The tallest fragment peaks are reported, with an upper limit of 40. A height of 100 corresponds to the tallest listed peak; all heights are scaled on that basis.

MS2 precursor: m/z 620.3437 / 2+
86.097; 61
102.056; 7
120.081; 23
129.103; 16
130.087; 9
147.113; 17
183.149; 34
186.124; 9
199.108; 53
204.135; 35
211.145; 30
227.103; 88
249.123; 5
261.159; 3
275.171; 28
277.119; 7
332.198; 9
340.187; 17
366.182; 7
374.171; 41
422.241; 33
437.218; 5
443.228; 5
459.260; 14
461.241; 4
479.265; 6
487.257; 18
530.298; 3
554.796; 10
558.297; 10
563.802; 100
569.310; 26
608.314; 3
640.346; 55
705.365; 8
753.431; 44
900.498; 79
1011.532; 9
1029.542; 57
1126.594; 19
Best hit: LPEFLAFFAGK
Reliability: 99%
Formula: C63H90N12O14; Calculated monoisotopic mass: 1238.6699 Da; Precursor error: +2.3 ppm; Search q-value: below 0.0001; Measured neutral mass: 1238.673 Da; Residues the ladder does not order: none
Ion assignments:
* 147.11 = y1
* 204.14 = y2
* 275.17 = y3
* 422.24 = y4
* 569.31 = y5
* 640.35 = y6
* 753.43 = y7
* 900.50 = y8
* 1029.54 = y9
* 1126.59 = y10
* 563.80 = y10^2
* 211.15 = b2
* 340.19 = b3
* 487.26 = b4
* 129.10 = y1-18
* 130.09 = y1-17
* 186.12 = y2-18
* 1011.53 = y9-18
* 554.80 = y10-18^2
* 183.15 = a2
* 459.26 = a4
* 199.11 = int(PE-28)
* 227.10 = int(PE)
* 249.12 = int(EF-28)
* 261.16 = int(FL)
* 277.12 = int(EF)
* 332.20 = int(FLA)
* 366.18 = int(AFF)
* 374.17 = int(PEF)
* 437.22 = int(AFFA)
* 461.24 = int(EFLA)
* 479.27 = int(FLAF)
* 558.30 = int(PEFLA)
* 705.37 = int(PEFLAF)
* 86.10 = imm L/I
* 102.06 = imm E
* 120.08 = imm F

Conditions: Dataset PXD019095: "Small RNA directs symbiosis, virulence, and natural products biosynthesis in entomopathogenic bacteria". Species sampled: Photorhabdus laumondii. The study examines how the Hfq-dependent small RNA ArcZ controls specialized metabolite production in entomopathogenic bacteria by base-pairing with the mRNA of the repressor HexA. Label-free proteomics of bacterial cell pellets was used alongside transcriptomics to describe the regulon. The peptides come from proteins digested with trypsin. Data were collected on Q Exactive.